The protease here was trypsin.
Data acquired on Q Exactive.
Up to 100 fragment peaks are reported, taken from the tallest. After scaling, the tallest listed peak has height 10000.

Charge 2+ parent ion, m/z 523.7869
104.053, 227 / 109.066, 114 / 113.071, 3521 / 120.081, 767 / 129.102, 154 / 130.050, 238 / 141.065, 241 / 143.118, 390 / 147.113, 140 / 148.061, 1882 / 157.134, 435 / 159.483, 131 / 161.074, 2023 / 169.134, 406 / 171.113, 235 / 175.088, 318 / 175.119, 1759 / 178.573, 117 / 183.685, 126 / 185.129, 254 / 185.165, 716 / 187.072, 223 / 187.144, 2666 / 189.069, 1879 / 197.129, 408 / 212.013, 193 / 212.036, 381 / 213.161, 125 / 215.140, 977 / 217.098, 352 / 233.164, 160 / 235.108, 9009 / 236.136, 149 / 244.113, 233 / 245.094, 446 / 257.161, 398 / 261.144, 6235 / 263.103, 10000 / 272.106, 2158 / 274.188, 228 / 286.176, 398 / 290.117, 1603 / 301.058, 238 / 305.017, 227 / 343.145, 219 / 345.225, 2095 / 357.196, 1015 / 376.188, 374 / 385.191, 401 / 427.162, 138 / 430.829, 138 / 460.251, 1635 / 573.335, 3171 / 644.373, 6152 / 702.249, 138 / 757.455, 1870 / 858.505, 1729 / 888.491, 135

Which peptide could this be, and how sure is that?
GMTLAIDAVR
ID confidence: 0.99
Could also be: none

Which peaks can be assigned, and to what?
{"immonium M": 104.053, "a2": 161.074, "y1": 175.119, "b2": 189.069, "y2-NH3": 257.161, "b3-H2O": 272.106, "y2": 274.188, "internal-TLA": 286.176, "b3": 290.117, "y3": 345.225, "b4-H2O": 385.191, "y4": 460.251, "y5": 573.335, "y6": 644.373, "y7": 757.455, "y8": 858.505}

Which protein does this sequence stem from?
Pyruvate carboxylase (pyc, Q9KWU4), residues 656 to 665.

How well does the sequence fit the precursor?
Error +0.2 ppm vs. calculated m/z 523.7868.